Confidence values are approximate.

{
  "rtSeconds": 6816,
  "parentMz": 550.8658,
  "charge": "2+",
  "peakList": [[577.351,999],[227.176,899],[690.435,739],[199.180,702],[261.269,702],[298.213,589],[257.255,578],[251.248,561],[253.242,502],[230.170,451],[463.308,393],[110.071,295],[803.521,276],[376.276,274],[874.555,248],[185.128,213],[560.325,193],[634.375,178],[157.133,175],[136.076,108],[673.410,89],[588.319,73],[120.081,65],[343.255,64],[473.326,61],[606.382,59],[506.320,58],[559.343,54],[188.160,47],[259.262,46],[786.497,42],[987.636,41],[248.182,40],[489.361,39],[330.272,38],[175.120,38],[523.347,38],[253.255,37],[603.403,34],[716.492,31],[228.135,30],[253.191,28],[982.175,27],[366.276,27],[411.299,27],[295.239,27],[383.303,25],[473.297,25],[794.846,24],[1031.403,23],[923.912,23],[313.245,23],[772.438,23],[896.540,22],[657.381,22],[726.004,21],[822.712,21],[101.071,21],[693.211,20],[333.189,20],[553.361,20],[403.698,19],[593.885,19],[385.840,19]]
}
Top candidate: ILALLNSK[+229.1629]
Assignment confidence: secure, 99%
Modifications: a TMT 6/10/11-plex tag on K8
Formula: C48[13C]4H94N11[15N]O13
Calculated mass: 1099.7168 Da
Mass error: +0.2 ppm
Precursor neutral mass: 1099.717 Da
Stretches of unproven order: none
Annotation:
mz,ion
577.351,y_3
227.176,b_2
690.435,y_4
199.180,a_2
298.213,b_3
230.170,tag ion
463.308,y_2
803.521,y_5
376.276,y_1
874.555,y_6
185.128,int LA
560.325,y_3-NH3
157.133,int LA-CO
673.410,y_4-NH3
559.343,y_3-H2O
786.497,y_5-NH3
987.636,y_7
228.135,int LN
411.299,b_4
383.303,a_4

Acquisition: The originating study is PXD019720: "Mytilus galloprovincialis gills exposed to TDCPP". The biological material was derived from Mytilus galloprovincialis. The sample: run type: fraction series; material: gills; mixed conditions: control, solvent control (acetone) and TDCPP 10 µg/L at 7 and 28 days; extract: high pH reversed-phase peptide fraction; fraction: fraction 7. The enzyme used for digestion was trypsin. The measurements were made on LTQ Orbitrap Elite.